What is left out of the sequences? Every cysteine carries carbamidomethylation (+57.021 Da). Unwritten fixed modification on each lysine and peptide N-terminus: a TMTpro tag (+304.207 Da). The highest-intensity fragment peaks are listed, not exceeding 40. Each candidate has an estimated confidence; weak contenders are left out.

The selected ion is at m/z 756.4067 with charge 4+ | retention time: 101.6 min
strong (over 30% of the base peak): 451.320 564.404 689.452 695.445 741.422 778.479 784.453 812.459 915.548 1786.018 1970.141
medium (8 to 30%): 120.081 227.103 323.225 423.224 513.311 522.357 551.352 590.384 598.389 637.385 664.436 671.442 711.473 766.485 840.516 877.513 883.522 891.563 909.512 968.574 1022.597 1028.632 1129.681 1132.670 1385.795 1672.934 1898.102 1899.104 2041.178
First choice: FVLNLSTAQVEYSEDQQAMLK - fairly confident
Monoisotopic mass: 3021.5978 Da
Precursor error: -0.0 ppm
Intensity explained: 32%
Cleavages seen: 9 of 20
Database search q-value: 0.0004
Protein match: Kinesin-like protein KIF1A (Kif1a, F1M4A4)
Taxon: Rattus norvegicus
Neutral mass: 3021.598 Da
Annotation:
imm(F)	120.081
y1+	451.320
b2+	551.352
y2+	564.404
b3+	664.436
y3+	695.445
y4+	766.485
b4+	778.479
y5-NH3+	877.513
b5+	891.563
y6+	1022.597
b8-H2O+	1132.670
Another precursor seems to contribute: ALTVPELTQQVFDAK [z=3] - y2+ 522.357, b3+ 590.384, y3+ 637.385, b4+ 689.452, y4+ 784.453, y5+ 883.522, b6+ 915.548, b7+ 1028.632, b8+ 1129.681, b10+ 1385.795

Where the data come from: Organism: Rattus norvegicus. Experimental condition: material: hippocampus; time: young adult (8 weeks old at start); tmt mix: ethanol gavage and water gavage rats; fraction: 9. Proteins were digested with trypsin. Instrument = Q Exactive HF.